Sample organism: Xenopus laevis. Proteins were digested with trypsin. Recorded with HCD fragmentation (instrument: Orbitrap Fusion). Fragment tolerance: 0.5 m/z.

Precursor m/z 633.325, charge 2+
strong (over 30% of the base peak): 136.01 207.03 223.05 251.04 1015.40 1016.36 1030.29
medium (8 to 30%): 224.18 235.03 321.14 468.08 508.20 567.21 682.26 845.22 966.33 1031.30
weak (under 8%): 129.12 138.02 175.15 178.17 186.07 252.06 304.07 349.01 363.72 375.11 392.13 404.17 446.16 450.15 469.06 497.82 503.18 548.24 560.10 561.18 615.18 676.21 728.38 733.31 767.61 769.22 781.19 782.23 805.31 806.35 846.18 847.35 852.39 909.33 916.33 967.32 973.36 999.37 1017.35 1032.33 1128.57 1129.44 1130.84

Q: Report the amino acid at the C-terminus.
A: Arginine (R).

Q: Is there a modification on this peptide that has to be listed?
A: Modifications to report: none.

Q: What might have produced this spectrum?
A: HIPLEQMQNR (99%)

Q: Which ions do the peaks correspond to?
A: 175.15 [y1] | 548.24 [y4] | 676.21 [y5] | 805.31 [y6] | 1015.40 [y8] | 508.20 [y8++] | 1128.57 [y9] | 251.04 [b2] | 223.05 [a2] | 1016.36 [y8 isotope]